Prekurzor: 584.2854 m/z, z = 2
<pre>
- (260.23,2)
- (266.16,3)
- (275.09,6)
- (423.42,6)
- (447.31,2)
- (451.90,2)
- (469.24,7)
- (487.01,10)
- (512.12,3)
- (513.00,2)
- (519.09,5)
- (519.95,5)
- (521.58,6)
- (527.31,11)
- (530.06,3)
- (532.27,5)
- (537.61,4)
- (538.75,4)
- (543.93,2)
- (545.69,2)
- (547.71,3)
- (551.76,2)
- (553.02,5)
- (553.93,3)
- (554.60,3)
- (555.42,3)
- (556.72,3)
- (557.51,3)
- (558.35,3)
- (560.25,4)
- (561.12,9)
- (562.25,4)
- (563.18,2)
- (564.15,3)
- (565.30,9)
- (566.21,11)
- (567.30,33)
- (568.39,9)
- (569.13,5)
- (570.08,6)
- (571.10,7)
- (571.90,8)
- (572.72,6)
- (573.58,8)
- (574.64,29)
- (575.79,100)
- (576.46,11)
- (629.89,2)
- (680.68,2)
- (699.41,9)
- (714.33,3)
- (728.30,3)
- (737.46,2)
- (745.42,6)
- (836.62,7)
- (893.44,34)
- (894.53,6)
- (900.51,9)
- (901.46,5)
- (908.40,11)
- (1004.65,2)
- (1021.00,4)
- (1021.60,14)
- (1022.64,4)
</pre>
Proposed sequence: NC(+57.02)GHIYYIK, 99%
Modified residues: carbamidomethylation on C2
Molecular formula: C53H78N14O14S
Calculated mass: 1166.5543 Da
Error: +1.7 ppm
Bond coverage: 7 of 8
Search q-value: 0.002
Precursor neutral mass: 1166.556 Da
Annotated peaks: y2 260.23, b2 275.09, y3 423.42, b4 469.24, y8++ 527.31, b5-NH3 565.30, y5 699.41, b6-NH3 728.30, b6 745.42, y6 836.62, y7 893.44, y7 isotope 894.53, b7 908.40, b8-NH3 1004.65, b8 1021.60, b8 isotope 1022.64

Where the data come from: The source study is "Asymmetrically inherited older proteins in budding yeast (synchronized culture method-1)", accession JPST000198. The sample under study is from Saccharomyces cerevisiae. The protease used was trypsin. Acquisition instrument: LTQ Orbitrap. The fragment scans are low resolution (about ±0.5 m/z).